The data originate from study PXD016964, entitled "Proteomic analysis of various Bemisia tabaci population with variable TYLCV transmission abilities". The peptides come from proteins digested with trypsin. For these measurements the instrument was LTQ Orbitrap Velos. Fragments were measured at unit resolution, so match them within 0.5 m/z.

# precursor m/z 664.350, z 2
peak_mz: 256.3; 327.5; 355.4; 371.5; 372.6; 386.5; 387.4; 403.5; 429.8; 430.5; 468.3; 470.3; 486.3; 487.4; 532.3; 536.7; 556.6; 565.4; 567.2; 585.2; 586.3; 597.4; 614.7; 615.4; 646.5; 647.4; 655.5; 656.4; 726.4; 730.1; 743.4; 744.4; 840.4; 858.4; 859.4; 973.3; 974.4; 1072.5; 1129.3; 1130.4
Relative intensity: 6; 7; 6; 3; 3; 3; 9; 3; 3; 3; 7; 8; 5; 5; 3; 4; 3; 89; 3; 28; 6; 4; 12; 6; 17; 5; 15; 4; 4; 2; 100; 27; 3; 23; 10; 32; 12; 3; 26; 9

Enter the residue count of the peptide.
Length: 12 residues.

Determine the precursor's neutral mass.
From (m/z − 1.00728) × 2 we get 1326.685 Da.

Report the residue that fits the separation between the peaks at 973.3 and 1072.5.
A difference of 99.2 is observed; it matches valine (V), residue mass 99.1.

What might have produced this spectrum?
- VVGVDDPNEQKK 90%

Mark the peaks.
y6: 743.4
y10^2+: 565.4
y8: 973.3
b6: 585.2
y6 13C: 744.4
y10: 1129.3
y7: 858.4
y5: 646.5
parent-18^2+: 655.5
y11^2+: 614.7
y8 13C: 974.4
y7 13C: 859.4
y10 13C: 1130.4
b5: 470.3
b3: 256.3
b6 13C: 586.3
b4: 355.4
y5 13C: 647.4
y9^2+: 536.7
y6-17: 726.4
y4: 532.3
y7^2+: 429.8
b6-18: 567.2
y3: 403.5
y7-18: 840.4
y9: 1072.5